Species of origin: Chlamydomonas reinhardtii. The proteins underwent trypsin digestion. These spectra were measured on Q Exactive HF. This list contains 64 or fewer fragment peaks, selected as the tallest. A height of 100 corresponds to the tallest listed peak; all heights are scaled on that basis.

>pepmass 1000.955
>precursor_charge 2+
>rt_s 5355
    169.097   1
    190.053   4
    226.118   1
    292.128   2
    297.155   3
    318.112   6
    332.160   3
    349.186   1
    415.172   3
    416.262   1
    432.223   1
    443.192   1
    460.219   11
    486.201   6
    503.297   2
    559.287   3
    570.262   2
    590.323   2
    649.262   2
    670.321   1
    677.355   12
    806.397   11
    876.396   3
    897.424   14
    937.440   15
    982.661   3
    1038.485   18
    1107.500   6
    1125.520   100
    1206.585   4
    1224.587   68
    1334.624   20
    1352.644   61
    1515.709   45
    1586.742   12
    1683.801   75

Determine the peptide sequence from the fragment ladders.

The precursor m/z of 1000.955 at charge 2+ translates to a neutral mass of 1999.895 Da.

y ladder from the C-terminus, baseline water + proton = 19.018:
y 416.262: +397.244 = unidentified residues
y 503.297: +87.035 = S
y 590.323: +87.026 = S
y 677.355: +87.032 = S
y 806.397: +129.042 = E
y 937.440: +131.043 = M
y 1038.485: +101.045 = T
y 1125.520: +87.035 = S
y 1224.587: +99.067 = V
y 1352.644: +128.057 = Q
y 1515.709: +163.065 = Y
y 1586.742: +71.033 = A
y 1683.801: +97.059 = P
From the last y ion to the whole peptide (MH+): 317.10 = tentatively M + W, order unknown

b ladder (N-terminus first), start = proton (1.007):
b1 190.053: +189.046 = M(+15.99) with the terminal +42.01
b2 318.112: +128.059 = Q
b4 486.201: +168.089 = tentatively A + P, order unknown
b5 649.262: +163.061 = Y
b7 876.396: +227.134 = tentatively A + R, or L/I + N, or Q + V, order unknown

Result: (ac)-M(ox)QPAYQVSTMESSS<gap 397.244>, incomplete where a mass is shown.

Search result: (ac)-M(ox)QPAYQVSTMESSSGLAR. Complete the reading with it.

397.244 Da is GLAR, whose residues add up to 397.244.
The peptide's calculated mass is 1999.898 Da.

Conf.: 0.99
Ions assigned: 1125.520: y11 | 1683.801: y16 | 1224.587: y12 | 1352.644: y13 | 1515.709: y14 | 1334.624: y13-H2O | 1038.485: y10 | 937.440: y9 | 897.424: y17-H2O++ | 1586.742: y15 | 677.355: y7 | 460.219: y9-H2O++ | 806.397: y8 | 1107.500: y11-H2O | 318.112: b2 | 486.201: b4 | 190.053: b1 | 1206.585: y12-H2O | 876.396: b7 | 297.155: internal QPA | 559.287: internal PAYQV | 332.160: internal PAY | 590.323: y6 | 292.128: internal YQ | 503.297: y5 | 649.262: b5 | 169.097: internal PA | 226.118: internal QP | 416.262: y4